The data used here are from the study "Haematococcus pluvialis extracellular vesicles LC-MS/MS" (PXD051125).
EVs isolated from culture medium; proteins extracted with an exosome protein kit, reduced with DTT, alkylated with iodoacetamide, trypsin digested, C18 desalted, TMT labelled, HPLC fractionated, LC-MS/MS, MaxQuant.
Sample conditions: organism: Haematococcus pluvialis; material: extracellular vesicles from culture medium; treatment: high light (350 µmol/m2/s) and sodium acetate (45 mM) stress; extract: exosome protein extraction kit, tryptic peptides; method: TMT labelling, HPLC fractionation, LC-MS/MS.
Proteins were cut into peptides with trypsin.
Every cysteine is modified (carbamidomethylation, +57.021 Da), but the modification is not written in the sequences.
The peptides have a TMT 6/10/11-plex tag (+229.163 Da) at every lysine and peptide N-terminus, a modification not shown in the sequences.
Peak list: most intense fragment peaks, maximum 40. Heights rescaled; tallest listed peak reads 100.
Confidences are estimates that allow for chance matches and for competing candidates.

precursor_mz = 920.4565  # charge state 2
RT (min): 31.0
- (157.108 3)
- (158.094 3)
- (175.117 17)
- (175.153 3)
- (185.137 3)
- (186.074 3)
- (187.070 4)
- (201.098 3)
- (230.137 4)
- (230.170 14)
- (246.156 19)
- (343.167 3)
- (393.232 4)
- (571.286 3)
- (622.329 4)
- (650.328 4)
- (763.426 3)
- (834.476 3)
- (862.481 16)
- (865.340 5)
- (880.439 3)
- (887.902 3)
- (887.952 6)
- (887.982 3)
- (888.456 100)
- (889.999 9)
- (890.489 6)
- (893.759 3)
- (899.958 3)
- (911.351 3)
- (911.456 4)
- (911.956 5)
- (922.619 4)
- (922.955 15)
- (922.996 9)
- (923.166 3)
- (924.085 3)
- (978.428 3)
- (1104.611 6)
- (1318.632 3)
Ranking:
#1 YEQLVIEGGNM(ox)DAR	0.99
PTMs: oxidation on M11 | Precursor mass error: -2.8 ppm | Share of listed intensity explained: 69% | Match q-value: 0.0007
Identified fragments:
157.108,y_1-H2O
158.094,y_1-NH3
175.117,y_1
230.170,cleaved tag
246.156,y_2
343.167,y_3-H2O
393.232,b_1
622.329,a_3
650.328,b_3
763.426,b_4
862.481,b_5
865.340,y_8
888.456,parent-CH4SO++
911.456,parent-H2O++
911.956,parent-NH3++
978.428,y_9
1104.611,b_7
1318.632,y_12